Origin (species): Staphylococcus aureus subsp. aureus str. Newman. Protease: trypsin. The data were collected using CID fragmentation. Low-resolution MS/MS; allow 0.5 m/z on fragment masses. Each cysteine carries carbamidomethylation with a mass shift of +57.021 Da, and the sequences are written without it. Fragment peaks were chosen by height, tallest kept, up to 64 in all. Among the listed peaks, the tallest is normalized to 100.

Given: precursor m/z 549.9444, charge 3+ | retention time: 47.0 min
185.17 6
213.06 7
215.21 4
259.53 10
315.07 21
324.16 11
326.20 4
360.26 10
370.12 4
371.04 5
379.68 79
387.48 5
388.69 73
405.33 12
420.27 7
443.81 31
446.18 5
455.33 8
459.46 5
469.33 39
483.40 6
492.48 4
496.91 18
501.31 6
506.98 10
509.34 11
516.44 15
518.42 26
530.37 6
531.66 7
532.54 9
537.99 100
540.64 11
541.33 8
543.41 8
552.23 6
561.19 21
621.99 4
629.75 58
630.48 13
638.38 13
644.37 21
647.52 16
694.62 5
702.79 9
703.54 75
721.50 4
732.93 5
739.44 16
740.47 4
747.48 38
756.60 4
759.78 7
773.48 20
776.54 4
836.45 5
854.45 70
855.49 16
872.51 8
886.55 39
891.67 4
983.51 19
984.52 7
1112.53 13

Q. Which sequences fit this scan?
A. ELFHETDEEINK[Label:13C(6)15N(2)]K[Label:13C(6)15N(2)]
Confidence in the match: 99%
Next best: nothing close

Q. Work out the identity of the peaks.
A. 703.54 y_11++, 388.69 y_6++, 854.45 b_7-H2O, 629.75 y_10++, 469.33 y_11+++, 747.48 b_12++, 518.42 y_4, 561.19 y_9++, 983.51 b_8-H2O, 496.91 y_8++, 855.49 b_7-H2O 13C, 647.52 y_5, 1112.53 b_9-H2O, 638.38 b_5-H2O, 405.33 y_3, 509.34 b_4-H2O, 324.16 y_5++, 259.53 y_6+++ or y_4++, 506.98 y_12+++, 872.51 b_7, 984.52 b_8-H2O 13C, 446.18 y_7++, 215.21 a_2, 891.67 y_7, 776.54 y_6

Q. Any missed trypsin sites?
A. There are none.

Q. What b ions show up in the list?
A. b7 and b12.

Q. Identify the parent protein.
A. Triosephosphate isomerase (tpiA, A6QF83), residues 102 to 114.

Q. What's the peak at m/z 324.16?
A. m/z 324.16 is assigned as y_5++, that is, the last 5 residues (EINKK), charge 2+.